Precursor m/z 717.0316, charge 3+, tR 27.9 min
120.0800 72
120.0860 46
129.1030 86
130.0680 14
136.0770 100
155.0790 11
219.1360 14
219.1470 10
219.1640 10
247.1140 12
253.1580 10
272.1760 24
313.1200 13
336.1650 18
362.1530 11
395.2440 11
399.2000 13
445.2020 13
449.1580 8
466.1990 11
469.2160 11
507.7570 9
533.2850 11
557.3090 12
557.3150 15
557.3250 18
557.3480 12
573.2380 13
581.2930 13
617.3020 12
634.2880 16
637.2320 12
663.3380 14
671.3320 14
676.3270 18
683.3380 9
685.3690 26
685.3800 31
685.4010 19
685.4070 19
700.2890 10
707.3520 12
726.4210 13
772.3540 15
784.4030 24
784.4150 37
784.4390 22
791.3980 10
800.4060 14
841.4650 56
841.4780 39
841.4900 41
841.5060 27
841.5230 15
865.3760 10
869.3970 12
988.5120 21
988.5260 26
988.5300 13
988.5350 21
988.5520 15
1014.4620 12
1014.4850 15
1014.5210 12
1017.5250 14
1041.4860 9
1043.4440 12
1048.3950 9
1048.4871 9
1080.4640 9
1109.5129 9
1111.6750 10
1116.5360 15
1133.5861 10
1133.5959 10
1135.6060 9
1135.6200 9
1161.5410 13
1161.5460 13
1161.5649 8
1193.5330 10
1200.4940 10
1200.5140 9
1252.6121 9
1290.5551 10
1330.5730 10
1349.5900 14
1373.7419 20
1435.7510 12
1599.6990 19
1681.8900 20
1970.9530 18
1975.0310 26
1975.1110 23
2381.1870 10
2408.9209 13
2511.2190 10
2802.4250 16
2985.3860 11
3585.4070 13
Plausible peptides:
  LPSRNTDETFFGVQWVRP - secure, 99%
Modifications: none | Calculated monoisotopic mass: 2148.0752 Da | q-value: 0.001 | Protein match: CD70 antigen (CD70, P32970) | Residues: 176-193 | Measured neutral mass: 2148.073 Da | Stretches of unproven order: L1-N5, T6-D7, E8-T9, W15-V16
Peak identities: imm. F = 120.08, y7 = 841.47, y5 = 685.38, b7 = 784.40, y2 = 272.18, y6 = 784.44, y8 = 988.54, b9 = 1014.49, y4 = 557.32, b4-17^2 = 219.14, b17^2 = 1017.53, b10 = 1161.55, b10^2 = 581.29, y13^2 = 791.40, b12^2 = 683.34, y9 = 1135.61, b9^2 = 507.76

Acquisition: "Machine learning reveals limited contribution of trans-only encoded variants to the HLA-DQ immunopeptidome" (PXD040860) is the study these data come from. organism=Homo sapiens. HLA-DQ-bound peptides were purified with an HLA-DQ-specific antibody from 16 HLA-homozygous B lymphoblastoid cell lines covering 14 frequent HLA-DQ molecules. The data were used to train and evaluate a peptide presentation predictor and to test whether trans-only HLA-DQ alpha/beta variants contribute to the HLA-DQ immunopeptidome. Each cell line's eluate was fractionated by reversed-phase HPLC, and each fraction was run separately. Recorded for this sample: run type: fraction series; strain: IHW09004; material: HLA-homozygous B lymphoblastoid cells; medium: RPMI with 15% fetal bovine serum and sodium pyruvate; extract: HLA-DQ-bound peptides (SPVL3 antibody affinity eluate); fraction: RP-HPLC fraction 25. The analysis was done without digesting the sample with a protease. The data come from TripleTOF 5600.